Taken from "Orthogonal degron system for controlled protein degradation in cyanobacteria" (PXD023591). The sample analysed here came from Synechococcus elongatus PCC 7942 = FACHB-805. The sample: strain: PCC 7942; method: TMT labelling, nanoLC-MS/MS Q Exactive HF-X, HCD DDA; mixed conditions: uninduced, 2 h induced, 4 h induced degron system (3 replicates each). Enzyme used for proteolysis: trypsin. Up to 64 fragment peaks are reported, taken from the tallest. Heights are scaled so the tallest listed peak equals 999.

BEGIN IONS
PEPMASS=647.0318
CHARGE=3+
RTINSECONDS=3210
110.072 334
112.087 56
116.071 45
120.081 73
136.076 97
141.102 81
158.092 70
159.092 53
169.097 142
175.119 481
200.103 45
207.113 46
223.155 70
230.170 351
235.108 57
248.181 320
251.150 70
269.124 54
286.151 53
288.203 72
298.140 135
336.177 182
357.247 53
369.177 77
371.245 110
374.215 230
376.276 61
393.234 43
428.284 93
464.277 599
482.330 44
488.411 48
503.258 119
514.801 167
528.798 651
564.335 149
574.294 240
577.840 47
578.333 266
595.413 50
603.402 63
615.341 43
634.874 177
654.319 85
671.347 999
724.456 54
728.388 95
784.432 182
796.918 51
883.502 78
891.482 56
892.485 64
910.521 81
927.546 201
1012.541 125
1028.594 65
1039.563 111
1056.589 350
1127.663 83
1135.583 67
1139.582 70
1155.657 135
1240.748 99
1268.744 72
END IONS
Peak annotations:
y1 +R 175.119
y3 +AQ 374.215
y4 +E 503.258
y5 +A 574.294
y6 +P 671.347
y6++ 336.177
y7 +L 784.432
y8 +V 883.502
y9 +E 1012.541
b4++ 371.245
b6 +AD 927.546
b6++ 464.277
b7 +E 1056.589
b7++ 528.798
b8 +V 1155.657
b8++ 578.333
b9 +L 1268.744
b9++ 634.874
y1-NH3 158.092
y2-NH3 286.151
y6-NH3 654.319
b2-NH3 482.330
b3-NH3 595.413
b4-NH3 724.456
b6-NH3 910.521
b7-NH3 1039.563
a7 1028.594
a8 1127.663
a9 1240.748
PA-CO internal 141.102
PA internal 169.097
AQ internal 200.103
PAE internal 298.140
PAEA internal 369.177
imm. R-NH3 112.087
whole tag 230.170
Peptide: [TMT6plex]-LRLEADEVLPAEAQR (prob. 0.99)
Modifications: a TMT 6/10/11-plex tag on the N-terminus | Calculated mass: 1938.0737 Da | Matched intensity: 74% | Bonds covered: 9 of 14 | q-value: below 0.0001 | Species: Synechococcus elongatus | Neutral mass: 1938.074 Da